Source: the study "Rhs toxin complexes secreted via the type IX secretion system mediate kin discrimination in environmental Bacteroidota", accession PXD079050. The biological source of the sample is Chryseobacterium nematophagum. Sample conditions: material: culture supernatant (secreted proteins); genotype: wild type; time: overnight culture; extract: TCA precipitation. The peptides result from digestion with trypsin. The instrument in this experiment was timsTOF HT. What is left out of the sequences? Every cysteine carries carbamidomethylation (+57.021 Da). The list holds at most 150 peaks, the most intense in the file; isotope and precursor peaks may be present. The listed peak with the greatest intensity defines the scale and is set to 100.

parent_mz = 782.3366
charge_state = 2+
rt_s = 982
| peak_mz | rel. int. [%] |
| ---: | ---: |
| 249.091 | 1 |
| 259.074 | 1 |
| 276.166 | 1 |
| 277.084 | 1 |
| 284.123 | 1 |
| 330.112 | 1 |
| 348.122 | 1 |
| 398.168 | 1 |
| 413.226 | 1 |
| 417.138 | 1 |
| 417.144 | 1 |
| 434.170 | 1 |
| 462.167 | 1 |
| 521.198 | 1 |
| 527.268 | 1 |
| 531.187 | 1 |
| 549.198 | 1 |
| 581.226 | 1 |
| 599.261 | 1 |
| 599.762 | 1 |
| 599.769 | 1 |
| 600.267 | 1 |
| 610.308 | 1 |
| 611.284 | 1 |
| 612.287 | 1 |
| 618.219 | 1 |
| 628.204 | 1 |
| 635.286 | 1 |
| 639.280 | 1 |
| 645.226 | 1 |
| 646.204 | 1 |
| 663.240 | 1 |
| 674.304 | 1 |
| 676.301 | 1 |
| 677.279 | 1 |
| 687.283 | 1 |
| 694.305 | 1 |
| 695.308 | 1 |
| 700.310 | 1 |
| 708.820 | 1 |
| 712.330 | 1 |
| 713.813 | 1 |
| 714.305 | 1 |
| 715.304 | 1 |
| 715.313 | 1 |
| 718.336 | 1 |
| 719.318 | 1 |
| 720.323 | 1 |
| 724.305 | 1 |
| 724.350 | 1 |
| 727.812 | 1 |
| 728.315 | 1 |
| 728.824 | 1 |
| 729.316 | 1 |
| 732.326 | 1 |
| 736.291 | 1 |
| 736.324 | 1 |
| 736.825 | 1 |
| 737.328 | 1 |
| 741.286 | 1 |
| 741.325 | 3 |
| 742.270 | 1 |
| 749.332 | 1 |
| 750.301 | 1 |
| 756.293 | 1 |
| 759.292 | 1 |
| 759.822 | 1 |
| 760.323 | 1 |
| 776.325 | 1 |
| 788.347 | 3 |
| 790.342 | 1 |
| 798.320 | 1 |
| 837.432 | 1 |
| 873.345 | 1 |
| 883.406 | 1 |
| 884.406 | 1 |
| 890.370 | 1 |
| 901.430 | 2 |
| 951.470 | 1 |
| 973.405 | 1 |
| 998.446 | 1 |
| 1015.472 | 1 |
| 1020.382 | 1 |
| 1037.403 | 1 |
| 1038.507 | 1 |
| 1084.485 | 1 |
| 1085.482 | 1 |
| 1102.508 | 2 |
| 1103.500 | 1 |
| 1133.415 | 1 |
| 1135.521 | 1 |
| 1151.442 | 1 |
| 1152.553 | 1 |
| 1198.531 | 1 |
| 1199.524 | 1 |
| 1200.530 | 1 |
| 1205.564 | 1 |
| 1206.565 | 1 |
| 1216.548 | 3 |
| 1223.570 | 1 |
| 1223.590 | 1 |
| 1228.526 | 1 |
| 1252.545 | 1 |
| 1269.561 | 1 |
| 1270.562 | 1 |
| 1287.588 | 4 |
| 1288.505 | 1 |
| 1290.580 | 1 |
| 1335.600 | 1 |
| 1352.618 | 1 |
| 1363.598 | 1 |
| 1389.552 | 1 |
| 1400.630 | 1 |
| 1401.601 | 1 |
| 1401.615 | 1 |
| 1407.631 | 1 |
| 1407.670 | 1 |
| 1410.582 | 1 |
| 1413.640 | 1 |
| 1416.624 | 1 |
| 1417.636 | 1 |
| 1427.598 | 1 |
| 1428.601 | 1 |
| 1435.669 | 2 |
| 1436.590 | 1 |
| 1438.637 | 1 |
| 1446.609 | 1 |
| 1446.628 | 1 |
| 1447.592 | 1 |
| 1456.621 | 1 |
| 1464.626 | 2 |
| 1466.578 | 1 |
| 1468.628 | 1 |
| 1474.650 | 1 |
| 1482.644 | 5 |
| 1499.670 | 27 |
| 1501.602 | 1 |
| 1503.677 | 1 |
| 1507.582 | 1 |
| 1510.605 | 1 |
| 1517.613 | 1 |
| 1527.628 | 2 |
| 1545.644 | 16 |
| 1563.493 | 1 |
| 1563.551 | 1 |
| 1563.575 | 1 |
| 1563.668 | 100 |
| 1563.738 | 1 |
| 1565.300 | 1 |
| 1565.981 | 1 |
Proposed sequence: M[Oxidation]EANSNLNM[Oxidation]NHTR
Posterior probability: 0.90
Chemical formula: C59H98N22O24S2
Theoretical neutral mass: 1562.6566 Da
Precursor mass error: +1.3 ppm
Share of listed intensity explained: 62%
Observed mass: 1562.659 Da
Order taken from the database: none
Fragment assignments:
  249.09 a2
  259.07 b2-H2O
  276.17 y2
  277.08 b2
  284.12 b3-CH4SO
  330.11 b3-H2O
  348.12 b3
  398.17 b4-CH4SO
  413.23 y3
  434.17 a4
  462.17 b4
  521.20 a5
  527.27 y4
  531.19 b5-H2O
  549.20 b5
  610.31 y5-CH4SO
  635.29 y11-H2O 2+
  645.23 b6-H2O
  663.24 b6
  674.30 y5
  700.31 y12-NH3 2+
  708.82 y12 2+
  712.33 b7-CH4SO
  724.35 y6-CH4SO
  759.29 b7-NH3
  776.33 b7
  788.35 y6
  837.43 y7-CH4SO
  873.35 b8-NH3
  890.37 b8
  901.43 y7
  951.47 y8-CH4SO
  973.41 b9-CH4SO
  998.45 y8-NH3
  1015.47 y8
  1020.38 b9-NH3
  1037.40 b9
  1038.51 y9-CH4SO
  1084.49 y9-H2O
  1085.48 y9-NH3
  1102.51 y9
  1151.44 b10
  1152.55 y10-CH4SO
  1198.53 y10-H2O
  1216.55 y10
  1223.59 y11-CH4SO
  1287.59 y11
  1288.51 b11
  1389.55 b12
  1416.62 y12
  1563.67 parent